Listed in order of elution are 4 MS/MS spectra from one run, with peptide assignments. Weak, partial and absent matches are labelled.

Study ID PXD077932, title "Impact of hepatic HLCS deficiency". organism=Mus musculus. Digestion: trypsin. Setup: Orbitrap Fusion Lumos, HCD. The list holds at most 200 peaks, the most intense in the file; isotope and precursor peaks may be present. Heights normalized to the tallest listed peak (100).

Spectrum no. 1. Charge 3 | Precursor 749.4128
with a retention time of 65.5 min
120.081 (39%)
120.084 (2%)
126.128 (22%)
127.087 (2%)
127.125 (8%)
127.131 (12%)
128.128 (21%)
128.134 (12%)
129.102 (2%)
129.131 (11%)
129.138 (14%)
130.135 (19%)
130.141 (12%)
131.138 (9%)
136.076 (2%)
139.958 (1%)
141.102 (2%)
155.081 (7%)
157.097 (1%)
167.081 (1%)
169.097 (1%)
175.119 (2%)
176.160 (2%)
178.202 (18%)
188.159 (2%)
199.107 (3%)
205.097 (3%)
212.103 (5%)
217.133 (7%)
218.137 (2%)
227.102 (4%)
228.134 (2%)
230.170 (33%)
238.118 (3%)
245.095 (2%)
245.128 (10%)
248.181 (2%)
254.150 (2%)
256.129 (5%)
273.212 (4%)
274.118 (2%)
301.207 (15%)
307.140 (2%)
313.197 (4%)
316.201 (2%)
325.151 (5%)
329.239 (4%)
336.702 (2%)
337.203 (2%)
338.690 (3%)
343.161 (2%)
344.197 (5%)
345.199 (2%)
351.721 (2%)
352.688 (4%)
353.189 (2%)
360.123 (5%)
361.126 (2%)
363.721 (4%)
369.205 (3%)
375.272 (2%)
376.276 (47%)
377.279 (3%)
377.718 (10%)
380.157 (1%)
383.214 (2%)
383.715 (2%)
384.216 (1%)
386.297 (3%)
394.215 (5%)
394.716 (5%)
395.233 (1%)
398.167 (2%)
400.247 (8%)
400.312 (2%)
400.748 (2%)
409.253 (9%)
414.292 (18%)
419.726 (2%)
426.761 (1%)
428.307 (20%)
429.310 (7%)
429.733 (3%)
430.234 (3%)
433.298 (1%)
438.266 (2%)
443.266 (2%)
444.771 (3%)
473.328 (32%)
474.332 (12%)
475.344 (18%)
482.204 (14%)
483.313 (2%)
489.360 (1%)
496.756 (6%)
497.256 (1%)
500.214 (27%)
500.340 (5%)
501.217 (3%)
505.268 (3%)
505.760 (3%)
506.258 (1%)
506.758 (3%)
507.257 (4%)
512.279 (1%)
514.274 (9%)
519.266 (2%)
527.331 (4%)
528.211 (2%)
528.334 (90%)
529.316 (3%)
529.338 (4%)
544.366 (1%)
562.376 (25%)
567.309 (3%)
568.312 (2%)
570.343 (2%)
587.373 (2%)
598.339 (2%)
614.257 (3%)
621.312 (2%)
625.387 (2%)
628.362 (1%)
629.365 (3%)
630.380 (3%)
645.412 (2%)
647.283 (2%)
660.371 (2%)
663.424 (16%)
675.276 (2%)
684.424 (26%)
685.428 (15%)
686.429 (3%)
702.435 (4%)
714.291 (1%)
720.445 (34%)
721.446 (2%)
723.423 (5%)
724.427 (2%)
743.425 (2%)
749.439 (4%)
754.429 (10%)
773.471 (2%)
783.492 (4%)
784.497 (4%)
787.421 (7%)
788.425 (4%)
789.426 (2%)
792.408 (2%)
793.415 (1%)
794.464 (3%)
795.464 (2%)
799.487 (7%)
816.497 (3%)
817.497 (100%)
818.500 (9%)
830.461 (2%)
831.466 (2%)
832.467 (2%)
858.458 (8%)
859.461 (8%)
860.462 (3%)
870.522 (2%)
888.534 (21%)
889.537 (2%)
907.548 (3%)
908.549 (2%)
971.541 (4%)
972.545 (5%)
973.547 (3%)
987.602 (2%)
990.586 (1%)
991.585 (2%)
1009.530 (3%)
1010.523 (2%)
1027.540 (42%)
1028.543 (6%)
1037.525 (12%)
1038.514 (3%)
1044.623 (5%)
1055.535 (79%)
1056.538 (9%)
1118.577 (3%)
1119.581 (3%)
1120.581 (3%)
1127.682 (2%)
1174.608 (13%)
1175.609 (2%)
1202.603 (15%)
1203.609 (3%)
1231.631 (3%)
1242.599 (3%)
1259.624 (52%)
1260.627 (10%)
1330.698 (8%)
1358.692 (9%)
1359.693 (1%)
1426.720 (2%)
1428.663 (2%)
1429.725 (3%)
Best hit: (tmt)-AINPEN(-nh3)GFFGVAPGTSVK(tmt) (70%)
Fragment annotation: 376.276 -> y1, 475.344 -> y2, 562.376 -> y3, 663.424 -> y4, 720.445 -> y5, 817.497 -> y6, 409.253 -> y6 2+, 888.534 -> y7, 444.771 -> y7 2+, 987.602 -> y8, 1044.623 -> y9, 301.207 -> b1, 414.292 -> b2, 528.334 -> b3, 625.387 -> b4, 754.429 -> b5, 1055.535 -> b8, 1202.603 -> b9, 1259.624 -> b10, 1358.692 -> b11, 1429.725 -> b12, 544.366 -> y3-H2O, 645.412 -> y4-H2O, 702.435 -> y5-H2O, 351.721 -> y5-H2O 2+, 799.487 -> y6-H2O, 400.247 -> y6-H2O 2+, 870.522 -> y7-H2O, 1037.525 -> b8-H2O, 1038.514 -> b8-NH3, 1242.599 -> b10-NH3, 273.212 -> a1, 386.297 -> a2, 500.340 -> a3, 1027.540 -> a8, 1174.608 -> a9, 1231.631 -> a10, 1330.698 -> a11, 127.087 -> int. PG-CO, 129.102 -> int. GV-CO, 141.102 -> int. AP-CO, 155.081 -> int. PG, 157.097 -> int. GV, 169.097 -> int. AP, 199.107 -> int. PE-CO, 205.097 -> int. GF, 212.103 -> int. NP, 227.102 -> int. PE, 228.134 -> int. IN, 238.118 -> int. PGT-H2O, 256.129 -> int. PGT, 343.161 -> int. PGTS, 528.211 -> int. PEN(-nh3)GF, 675.276 -> int. PEN(-nh3)GFF, 120.081 -> imm. F, 230.170 -> intact tag, 126.128 -> reporter, 127.125 -> reporter, 127.131 -> reporter, 128.128 -> reporter, 128.134 -> reporter, 129.131 -> reporter, 129.138 -> reporter, 130.135 -> reporter, 130.141 -> reporter, 131.138 -> reporter, 377.279 -> y1 isotope, 400.748 -> y6-H2O 2+ isotope, 529.338 -> b3 isotope, 721.446 -> y5 isotope, 818.500 -> y6 isotope, 889.537 -> y7 isotope, 1028.543 -> a8 isotope, 1056.538 -> b8 isotope, 1175.609 -> a9 isotope, 1203.609 -> b9 isotope, 1260.627 -> b10 isotope, 1359.693 -> b11 isotope

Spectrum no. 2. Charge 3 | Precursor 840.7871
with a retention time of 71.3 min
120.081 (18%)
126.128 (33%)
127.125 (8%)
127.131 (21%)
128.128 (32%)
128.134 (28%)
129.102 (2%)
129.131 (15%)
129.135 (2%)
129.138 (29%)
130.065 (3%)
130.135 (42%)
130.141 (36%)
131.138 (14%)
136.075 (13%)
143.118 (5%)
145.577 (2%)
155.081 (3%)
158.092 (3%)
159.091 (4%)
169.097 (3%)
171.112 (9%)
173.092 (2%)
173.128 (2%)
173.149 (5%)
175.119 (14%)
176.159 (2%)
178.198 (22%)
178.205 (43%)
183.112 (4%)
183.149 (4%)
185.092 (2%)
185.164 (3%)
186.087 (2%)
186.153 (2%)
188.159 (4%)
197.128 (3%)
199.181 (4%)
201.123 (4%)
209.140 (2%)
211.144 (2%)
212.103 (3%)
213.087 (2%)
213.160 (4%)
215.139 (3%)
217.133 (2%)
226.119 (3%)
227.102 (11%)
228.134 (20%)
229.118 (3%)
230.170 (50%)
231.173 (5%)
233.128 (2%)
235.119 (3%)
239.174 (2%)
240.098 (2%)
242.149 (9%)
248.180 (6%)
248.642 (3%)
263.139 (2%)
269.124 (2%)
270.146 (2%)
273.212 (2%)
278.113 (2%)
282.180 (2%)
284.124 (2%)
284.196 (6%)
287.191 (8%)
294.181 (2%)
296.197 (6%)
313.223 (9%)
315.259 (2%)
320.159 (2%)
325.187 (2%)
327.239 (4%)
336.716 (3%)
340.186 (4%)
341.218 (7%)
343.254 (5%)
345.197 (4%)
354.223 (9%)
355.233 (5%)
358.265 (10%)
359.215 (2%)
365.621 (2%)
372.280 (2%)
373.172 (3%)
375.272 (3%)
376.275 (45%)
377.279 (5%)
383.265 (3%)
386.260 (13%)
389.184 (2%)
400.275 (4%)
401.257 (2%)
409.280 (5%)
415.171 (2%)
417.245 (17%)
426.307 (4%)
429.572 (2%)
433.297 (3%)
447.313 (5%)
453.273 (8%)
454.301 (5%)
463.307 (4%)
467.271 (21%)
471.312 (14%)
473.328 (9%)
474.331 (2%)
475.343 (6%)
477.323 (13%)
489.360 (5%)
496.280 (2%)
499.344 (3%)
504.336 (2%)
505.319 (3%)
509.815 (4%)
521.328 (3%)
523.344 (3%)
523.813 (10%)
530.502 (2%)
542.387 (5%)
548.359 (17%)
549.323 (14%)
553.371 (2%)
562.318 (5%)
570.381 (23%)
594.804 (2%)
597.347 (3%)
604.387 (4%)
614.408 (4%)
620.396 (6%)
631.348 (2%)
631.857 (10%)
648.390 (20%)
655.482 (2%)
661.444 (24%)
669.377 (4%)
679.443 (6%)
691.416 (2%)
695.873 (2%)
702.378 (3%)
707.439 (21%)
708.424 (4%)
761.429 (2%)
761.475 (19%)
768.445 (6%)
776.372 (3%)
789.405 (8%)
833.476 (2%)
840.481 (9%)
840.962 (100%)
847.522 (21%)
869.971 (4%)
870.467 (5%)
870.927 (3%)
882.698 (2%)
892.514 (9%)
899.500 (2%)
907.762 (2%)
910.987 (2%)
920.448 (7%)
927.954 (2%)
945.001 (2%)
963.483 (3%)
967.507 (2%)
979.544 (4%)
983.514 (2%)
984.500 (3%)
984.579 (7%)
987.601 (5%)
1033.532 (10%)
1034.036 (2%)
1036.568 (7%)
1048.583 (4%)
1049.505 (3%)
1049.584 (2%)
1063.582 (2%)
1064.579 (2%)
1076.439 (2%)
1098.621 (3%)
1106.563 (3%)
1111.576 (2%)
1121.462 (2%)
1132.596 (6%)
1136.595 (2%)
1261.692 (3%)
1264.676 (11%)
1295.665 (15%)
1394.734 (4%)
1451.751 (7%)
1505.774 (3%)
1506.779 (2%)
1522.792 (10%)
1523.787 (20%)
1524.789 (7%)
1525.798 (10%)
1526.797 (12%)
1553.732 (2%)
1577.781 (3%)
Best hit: VAGLLVLNYSNDYNHWLATK(tmt) (99%)
Calculated monoisotopic mass: 2519.3375 Da
Error: +0.8 ppm
Bonds covered: 16 of 19
Order not shown by the fragments: V1-A2, S10-D12
Fragment annotation: 376.275 -> y1, 477.323 -> y2, 548.359 -> y3, 661.444 -> y4, 847.522 -> y5, 984.579 -> y6, 1098.621 -> y7, 1261.692 -> y8, 631.348 -> y8 2+, 1577.781 -> y11, 789.405 -> y11 2+, 870.927 -> y12 2+, 927.954 -> y13 2+, 984.500 -> y14 2+, 171.112 -> b2, 228.134 -> b3, 341.218 -> b4, 454.301 -> b5, 553.371 -> b6, 358.265 -> y1-H2O, 143.118 -> a2, 313.223 -> a4, 426.307 -> a5, 242.149 -> int. AGL, 284.196 -> int. GLL, 355.233 -> int. AGLL, 383.265 -> int. GLLV, 415.171 -> int. YNH, 136.075 -> imm. Y, 159.091 -> imm. W, 230.170 -> intact tag, 126.128 -> reporter, 127.125 -> reporter, 127.131 -> reporter, 128.128 -> reporter, 128.134 -> reporter, 129.131 -> reporter, 129.135 -> reporter, 129.138 -> reporter, 130.135 -> reporter, 130.141 -> reporter, 131.138 -> reporter, 231.173 -> intact tag isotope, 377.279 -> y1 isotope

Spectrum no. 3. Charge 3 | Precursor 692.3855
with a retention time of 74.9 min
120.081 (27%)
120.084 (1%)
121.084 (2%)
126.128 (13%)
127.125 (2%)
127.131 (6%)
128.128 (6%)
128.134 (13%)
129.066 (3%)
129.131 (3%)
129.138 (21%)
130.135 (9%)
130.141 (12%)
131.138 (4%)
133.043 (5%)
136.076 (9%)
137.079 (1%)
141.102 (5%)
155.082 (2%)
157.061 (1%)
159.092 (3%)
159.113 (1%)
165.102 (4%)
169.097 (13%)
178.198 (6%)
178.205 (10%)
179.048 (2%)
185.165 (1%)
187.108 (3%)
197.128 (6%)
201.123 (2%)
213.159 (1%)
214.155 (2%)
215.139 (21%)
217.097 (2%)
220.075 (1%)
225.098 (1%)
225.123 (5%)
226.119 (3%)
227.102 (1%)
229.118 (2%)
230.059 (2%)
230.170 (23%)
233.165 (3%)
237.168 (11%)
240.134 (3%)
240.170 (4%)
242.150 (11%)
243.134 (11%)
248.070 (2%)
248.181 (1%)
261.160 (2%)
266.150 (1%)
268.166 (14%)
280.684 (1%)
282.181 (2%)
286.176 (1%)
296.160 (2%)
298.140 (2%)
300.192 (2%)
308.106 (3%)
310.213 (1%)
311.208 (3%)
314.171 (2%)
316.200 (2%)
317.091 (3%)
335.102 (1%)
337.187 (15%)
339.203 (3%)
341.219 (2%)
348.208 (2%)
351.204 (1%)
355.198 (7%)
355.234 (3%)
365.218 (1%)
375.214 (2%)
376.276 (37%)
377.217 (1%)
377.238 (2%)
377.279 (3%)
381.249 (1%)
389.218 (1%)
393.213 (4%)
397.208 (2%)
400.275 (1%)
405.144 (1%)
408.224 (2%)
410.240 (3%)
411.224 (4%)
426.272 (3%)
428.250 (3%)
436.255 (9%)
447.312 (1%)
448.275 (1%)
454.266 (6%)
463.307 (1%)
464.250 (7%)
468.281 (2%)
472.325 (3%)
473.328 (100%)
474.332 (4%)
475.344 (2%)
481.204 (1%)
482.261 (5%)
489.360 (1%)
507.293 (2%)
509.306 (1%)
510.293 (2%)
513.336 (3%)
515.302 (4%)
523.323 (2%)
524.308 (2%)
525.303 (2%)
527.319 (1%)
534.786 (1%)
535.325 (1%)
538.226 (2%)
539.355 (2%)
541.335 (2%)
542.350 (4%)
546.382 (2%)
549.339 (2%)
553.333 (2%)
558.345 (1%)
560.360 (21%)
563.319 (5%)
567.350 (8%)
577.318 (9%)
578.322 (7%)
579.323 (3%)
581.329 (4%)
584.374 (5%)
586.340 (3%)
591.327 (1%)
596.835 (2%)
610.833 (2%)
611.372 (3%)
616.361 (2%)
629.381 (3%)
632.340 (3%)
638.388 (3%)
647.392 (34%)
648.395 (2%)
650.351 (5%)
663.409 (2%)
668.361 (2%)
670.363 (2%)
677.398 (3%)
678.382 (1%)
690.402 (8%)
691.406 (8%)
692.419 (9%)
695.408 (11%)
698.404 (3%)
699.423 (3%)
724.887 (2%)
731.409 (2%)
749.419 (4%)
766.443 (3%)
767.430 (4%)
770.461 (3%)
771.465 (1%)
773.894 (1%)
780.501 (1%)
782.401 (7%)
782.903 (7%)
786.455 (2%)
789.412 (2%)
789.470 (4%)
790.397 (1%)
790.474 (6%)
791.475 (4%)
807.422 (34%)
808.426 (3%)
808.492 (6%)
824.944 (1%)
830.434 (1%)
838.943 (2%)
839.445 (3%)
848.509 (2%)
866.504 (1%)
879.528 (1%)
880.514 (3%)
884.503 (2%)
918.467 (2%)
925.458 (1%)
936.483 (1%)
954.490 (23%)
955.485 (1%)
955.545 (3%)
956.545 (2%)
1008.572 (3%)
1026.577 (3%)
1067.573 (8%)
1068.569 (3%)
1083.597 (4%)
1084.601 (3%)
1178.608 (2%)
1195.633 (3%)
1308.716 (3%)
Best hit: ELAPAVSVLQLFC(cam)SSPK(tmt) (99%)
Calculated monoisotopic mass: 2074.1336 Da
Error: +0.5 ppm
Bonds covered: 15 of 16
Order not shown by the fragments: E1-L2
Fragment annotation: 376.276 -> y1, 473.328 -> y2, 237.168 -> y2 2+, 560.360 -> y3, 280.684 -> y3 2+, 647.392 -> y4, 807.422 -> y5, 954.490 -> y6, 1067.573 -> y7, 1195.633 -> y8, 1308.716 -> y9, 243.134 -> b2, 314.171 -> b3, 411.224 -> b4, 482.261 -> b5, 581.329 -> b6, 668.361 -> b7, 767.430 -> b8, 880.514 -> b9, 1008.572 -> b10, 542.350 -> y3-H2O, 629.381 -> y4-H2O, 789.412 -> y5-H2O, 790.397 -> y5-NH3, 936.483 -> y6-H2O, 1178.608 -> y8-NH3, 225.123 -> b2-H2O, 296.160 -> b3-H2O, 393.213 -> b4-H2O, 464.250 -> b5-H2O, 563.319 -> b6-H2O, 650.351 -> b7-H2O, 749.419 -> b8-H2O, 215.139 -> a2, 286.176 -> a3, 454.266 -> a5, 553.333 -> a6, 141.102 -> int. AP-CO, 159.113 -> int. VS-CO, 169.097 -> int. AP, 185.165 -> int. VL-CO, 187.108 -> int. VS, 213.159 -> int. VL, 214.155 -> int. LQ-CO, 220.075 -> int. C(cam)S-CO, 230.059 -> int. C(cam)S-H2O, 233.165 -> int. LF-CO, 240.134 -> int. APA, 242.150 -> int. LQ, 248.070 -> int. C(cam)S, 261.160 -> int. LF, 268.166 -> int. PAV, 282.181 -> int. LAP, 300.192 -> int. SVL, 308.106 -> int. FC(cam), 317.091 -> int. C(cam)SS-H2O, 335.102 -> int. C(cam)SS, 339.203 -> int. APAV, 341.219 -> int. VLQ, 355.198 -> int. PAVS, 355.234 -> int. LQL, 389.218 -> int. QLF, 428.250 -> int. SVLQ, 567.350 -> int. PAVSVL, 120.081 -> imm. F, 133.043 -> imm. C(cam), 230.170 -> intact tag, 126.128 -> reporter, 127.125 -> reporter, 127.131 -> reporter, 128.128 -> reporter, 128.134 -> reporter, 129.131 -> reporter, 129.138 -> reporter, 130.135 -> reporter, 130.141 -> reporter, 131.138 -> reporter, 121.084 -> imm. F isotope, 377.279 -> y1 isotope, 474.332 -> y2 isotope, 648.395 -> y4 isotope, 808.426 -> y5 isotope, 955.485 -> y6 isotope, 1068.569 -> y7 isotope

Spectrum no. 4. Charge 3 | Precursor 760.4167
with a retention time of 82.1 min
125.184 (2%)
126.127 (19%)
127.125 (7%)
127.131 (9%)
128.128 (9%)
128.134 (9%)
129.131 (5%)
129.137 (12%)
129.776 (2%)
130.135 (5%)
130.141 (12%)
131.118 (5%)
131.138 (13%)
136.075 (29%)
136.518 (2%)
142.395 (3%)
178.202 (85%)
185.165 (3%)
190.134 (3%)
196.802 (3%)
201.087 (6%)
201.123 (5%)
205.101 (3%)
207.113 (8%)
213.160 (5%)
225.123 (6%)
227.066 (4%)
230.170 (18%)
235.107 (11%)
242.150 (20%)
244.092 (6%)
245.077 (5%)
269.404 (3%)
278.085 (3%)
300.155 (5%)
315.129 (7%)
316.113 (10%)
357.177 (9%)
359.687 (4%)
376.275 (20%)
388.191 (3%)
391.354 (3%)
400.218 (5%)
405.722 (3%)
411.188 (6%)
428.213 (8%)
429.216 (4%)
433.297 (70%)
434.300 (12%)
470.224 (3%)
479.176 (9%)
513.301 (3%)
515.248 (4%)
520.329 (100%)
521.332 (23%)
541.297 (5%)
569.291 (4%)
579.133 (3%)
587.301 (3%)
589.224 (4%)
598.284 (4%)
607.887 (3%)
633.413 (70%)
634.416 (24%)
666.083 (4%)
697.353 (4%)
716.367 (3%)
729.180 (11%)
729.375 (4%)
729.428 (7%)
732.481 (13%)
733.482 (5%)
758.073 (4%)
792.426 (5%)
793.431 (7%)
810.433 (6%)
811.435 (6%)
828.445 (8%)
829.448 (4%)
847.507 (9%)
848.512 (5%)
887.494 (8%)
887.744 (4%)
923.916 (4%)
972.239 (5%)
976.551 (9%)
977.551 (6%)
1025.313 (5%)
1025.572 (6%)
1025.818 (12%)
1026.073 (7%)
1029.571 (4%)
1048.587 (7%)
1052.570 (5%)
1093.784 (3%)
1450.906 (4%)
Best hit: IQDALSTVLQYAEDVLSGK(tmt) (99%)
Calculated monoisotopic mass: 2278.2259 Da
Error: +1.0 ppm
Bonds covered: 13 of 18
Order not shown by the fragments: I1-Q2, S6-T7, L9-A12
Fragment annotation: 376.275 -> y1, 433.297 -> y2, 520.329 -> y3, 633.413 -> y4, 732.481 -> y5, 847.507 -> y6, 976.551 -> y7, 242.150 -> b2, 357.177 -> b3, 428.213 -> b4, 541.297 -> b5, 729.375 -> b7, 828.445 -> b8, 1029.571 -> y8-H2O, 225.123 -> b2-NH3, 411.188 -> b4-NH3, 810.433 -> b8-H2O, 1052.570 -> b10-NH3, 400.218 -> a4, 513.301 -> a5, 185.165 -> int. VL-CO, 201.087 -> int. AE, 201.123 -> int. LS, 207.113 -> int. YA-CO, 213.160 -> int. VL, 227.066 -> int. ED-H2O, 235.107 -> int. YA, 244.092 -> int. QD, 245.077 -> int. ED, 300.155 -> int. DAL, 315.129 -> int. QDA, 316.113 -> int. AED, 479.176 -> int. YAED, 136.075 -> imm. Y, 230.170 -> intact tag, 126.127 -> reporter, 127.125 -> reporter, 127.131 -> reporter, 128.128 -> reporter, 128.134 -> reporter, 129.131 -> reporter, 129.137 -> reporter, 130.135 -> reporter, 130.141 -> reporter, 131.138 -> reporter, 429.216 -> b4 isotope, 434.300 -> y2 isotope, 521.332 -> y3 isotope, 634.416 -> y4 isotope, 733.482 -> y5 isotope, 811.435 -> b8-H2O isotope, 829.448 -> b8 isotope, 848.512 -> y6 isotope, 977.551 -> y7 isotope